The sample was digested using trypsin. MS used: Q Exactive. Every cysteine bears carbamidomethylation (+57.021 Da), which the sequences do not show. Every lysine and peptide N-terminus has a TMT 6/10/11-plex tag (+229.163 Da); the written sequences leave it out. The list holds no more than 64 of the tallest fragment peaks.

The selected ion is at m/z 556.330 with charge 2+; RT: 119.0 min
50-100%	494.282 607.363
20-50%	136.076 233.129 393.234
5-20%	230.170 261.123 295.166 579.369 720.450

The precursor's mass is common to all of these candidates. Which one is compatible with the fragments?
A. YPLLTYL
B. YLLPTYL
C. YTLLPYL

YTLLPYL, labeled C.

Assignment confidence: 0.99
Explained peaks: 136.076 = Imm-Y | 230.170 = intact tag | 233.129 = internal-PY-CO | 261.123 = internal-PY | 295.166 = y2 | 393.234 = b1 | 494.282 = b2 | 579.369 = a3 | 607.363 = b3 | 720.450 = b4